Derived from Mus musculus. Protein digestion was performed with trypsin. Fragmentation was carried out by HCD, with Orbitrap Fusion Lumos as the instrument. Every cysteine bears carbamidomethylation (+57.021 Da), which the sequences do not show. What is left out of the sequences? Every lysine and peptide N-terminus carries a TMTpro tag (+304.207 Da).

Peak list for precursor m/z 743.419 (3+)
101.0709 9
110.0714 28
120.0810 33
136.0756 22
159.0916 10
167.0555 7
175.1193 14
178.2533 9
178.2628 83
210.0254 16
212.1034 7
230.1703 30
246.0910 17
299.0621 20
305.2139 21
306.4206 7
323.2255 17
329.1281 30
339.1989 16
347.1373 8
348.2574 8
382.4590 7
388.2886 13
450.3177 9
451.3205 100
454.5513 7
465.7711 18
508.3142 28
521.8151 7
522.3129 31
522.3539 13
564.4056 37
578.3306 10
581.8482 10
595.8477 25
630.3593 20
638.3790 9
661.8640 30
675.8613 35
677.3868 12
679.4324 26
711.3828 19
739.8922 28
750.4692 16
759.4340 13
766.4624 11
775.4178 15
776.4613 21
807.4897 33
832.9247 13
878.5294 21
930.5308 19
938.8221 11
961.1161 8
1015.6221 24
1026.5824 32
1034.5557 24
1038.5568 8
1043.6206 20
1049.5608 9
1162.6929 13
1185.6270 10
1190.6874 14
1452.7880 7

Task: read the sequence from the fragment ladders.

The precursor ion at m/z 743.419 carries charge 3+, so its neutral mass is 2227.235 Da.

Reading the y ions from the C-terminus, with water plus a proton (19.018) as the start:
y1 451.3205: +432.3027 = K(+304.21)
y2 564.4056: +113.0851 = L/I
y3 679.4324: +115.0268 = D
y4 750.4692: +71.0368 = A
y5 807.4897: +57.0205 = G
y6 878.5294: +71.0397 = A
y7 1038.5568: +160.0274 = C(+57.02)
y8 1185.6270: +147.0702 = F
y? 1452.7880: +267.1610 = a gap of unknown composition
Step from the last y ion to MH+: 775.45 = a gap of unknown composition

In the b series, reading runs from the N-terminus and begins at a proton (1.007):
b? 677.3868: +676.3795 = a mass that would fit W + W, after taking off the terminal +304.21
b? 776.4613: +99.0745 = V
b? 930.5308: +154.0695 = perhaps G + P (order unknown)
b? 1043.6206: +113.0898 = L/I
b? 1190.6874: +147.0668 = F

Together the steps give [676.3795 Da]V[154.0695 Da]LFCAGADLK, with each open stretch written as its mass. I and L are not distinguished.

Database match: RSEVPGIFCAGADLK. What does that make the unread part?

The gap of 676.3795 is [+304.2071]-RSE, calculated 676.383.
The gap of 154.0695 is PG, calculated 154.074.
Peptide mass: 2227.228 Da (calculated).

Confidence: 99%
Explained peaks:
120.0810,imm F
305.2139,intact tag
339.1989,b(3)^2+
451.3205,y(1)
465.7711,b(6)^2+
522.3129,b(7)^2+
564.4056,y(2)
595.8477,b(8)^2+
675.8613,b(9)^2+
677.3868,b(3)
679.4324,y(3)
711.3828,b(10)^2+
739.8922,b(11)^2+
750.4692,y(4)
759.4340,b(4)-NH3
775.4178,b(12)^2+
776.4613,b(4)
807.4897,y(5)
832.9247,b(13)^2+
878.5294,y(6)
930.5308,b(6)
1015.6221,a(7)
1038.5568,y(7)
1043.6206,b(7)
1162.6929,a(8)
1185.6270,y(8)
1190.6874,b(8)
1452.7880,y(11)